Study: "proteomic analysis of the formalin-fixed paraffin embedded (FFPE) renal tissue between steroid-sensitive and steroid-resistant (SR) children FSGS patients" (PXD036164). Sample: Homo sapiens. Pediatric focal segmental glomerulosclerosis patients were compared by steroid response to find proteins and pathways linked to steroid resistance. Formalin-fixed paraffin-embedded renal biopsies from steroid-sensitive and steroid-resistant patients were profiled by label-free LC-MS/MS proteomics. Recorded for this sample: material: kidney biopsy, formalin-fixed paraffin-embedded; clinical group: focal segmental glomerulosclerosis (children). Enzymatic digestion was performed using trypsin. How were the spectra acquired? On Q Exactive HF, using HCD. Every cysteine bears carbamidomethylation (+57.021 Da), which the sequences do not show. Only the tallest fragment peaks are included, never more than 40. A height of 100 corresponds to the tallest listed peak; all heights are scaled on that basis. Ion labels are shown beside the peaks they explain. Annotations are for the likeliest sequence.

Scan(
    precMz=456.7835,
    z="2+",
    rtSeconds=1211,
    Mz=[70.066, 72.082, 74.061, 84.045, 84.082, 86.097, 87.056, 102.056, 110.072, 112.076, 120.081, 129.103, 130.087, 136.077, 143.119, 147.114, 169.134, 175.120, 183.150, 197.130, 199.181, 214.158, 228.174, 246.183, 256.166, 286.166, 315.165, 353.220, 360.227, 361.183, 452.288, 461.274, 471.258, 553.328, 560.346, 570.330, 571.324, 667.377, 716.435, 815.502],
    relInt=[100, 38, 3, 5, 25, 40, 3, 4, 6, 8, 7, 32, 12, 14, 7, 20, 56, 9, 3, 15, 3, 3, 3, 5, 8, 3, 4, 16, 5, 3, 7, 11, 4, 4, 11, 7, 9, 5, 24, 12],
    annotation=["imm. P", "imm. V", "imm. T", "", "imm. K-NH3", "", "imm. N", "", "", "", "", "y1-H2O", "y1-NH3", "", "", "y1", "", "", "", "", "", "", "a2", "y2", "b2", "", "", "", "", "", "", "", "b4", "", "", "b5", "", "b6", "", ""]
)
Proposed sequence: [Formyl]-VKTNVPVK
ID confidence: leaning, 70%
Other candidates: something unlisted, doubtful, 30%
Observed mass: 911.552 Da